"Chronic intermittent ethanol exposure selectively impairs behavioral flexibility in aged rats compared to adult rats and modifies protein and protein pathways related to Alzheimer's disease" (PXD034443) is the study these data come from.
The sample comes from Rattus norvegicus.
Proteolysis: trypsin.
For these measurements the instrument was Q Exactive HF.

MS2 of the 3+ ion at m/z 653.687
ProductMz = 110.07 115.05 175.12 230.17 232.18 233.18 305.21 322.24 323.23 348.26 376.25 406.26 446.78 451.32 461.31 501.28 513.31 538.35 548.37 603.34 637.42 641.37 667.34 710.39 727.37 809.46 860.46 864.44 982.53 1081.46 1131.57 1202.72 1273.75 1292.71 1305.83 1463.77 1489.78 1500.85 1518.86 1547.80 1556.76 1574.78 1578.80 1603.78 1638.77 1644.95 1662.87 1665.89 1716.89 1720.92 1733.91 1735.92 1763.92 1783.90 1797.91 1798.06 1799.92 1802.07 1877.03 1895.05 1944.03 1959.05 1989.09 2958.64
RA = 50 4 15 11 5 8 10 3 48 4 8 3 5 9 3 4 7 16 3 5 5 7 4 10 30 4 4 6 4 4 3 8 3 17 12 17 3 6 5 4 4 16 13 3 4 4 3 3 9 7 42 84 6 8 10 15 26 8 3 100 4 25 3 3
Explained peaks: [(175.12, "y1"), (305.21, "intact tag"), (406.26, "b1"), (446.78, "y5++"), (603.34, "b3-CH4SO"), (667.34, "b3"), (1292.71, "y9"), (1959.05, "precursor")]
Proposed peptides:
1. (tmtpro)-TM(ox)NPSSEGLK(tmtpro)DR: 40%
Precursor neutral mass: 1958.039 Da